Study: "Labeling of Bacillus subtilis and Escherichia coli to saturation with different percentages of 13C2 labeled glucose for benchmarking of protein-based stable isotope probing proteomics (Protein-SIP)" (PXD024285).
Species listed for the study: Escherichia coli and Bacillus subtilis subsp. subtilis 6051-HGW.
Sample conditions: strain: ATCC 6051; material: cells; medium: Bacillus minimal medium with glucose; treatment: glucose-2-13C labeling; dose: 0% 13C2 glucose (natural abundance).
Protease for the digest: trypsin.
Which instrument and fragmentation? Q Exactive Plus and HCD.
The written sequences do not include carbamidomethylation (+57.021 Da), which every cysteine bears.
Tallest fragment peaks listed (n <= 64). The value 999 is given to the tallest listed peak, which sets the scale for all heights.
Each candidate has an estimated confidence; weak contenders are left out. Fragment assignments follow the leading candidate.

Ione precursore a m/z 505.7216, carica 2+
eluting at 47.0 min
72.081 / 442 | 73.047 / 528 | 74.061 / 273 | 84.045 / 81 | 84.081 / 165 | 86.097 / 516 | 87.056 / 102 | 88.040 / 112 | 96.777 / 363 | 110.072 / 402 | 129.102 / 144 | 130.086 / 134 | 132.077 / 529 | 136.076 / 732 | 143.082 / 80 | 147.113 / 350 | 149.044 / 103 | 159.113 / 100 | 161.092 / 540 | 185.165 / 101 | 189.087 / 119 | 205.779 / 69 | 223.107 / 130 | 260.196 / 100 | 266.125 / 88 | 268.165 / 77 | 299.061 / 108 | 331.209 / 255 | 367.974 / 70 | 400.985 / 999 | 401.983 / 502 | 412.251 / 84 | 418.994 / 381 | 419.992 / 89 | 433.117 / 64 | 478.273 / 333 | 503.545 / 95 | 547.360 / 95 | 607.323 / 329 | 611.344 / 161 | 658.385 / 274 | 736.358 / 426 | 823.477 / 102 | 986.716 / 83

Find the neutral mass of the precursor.
1009.429 Da, where the mass equals 2 times (m/z − 1.00728).

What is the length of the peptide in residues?
8 residues long.

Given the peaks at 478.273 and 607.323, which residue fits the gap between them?
The difference is 129.050, which corresponds to glutamate (E), residue mass 129.043.

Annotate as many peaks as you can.
331.209 (y3) | 478.273 (y4) | 607.323 (y5) | 736.358 (y6) | 87.056 (a1) | 72.081 (V immonium) | 84.045 (E-H2O immonium)

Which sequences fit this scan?
NCEEFGVR
Estimated confidence: 0.99

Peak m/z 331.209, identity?
m/z 331.209 is assigned as y3, that is, the last 3 residues (GVR), charge 1+.

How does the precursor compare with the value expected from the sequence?
The calculated m/z comes out at 505.7216, for an error of -0.1 ppm.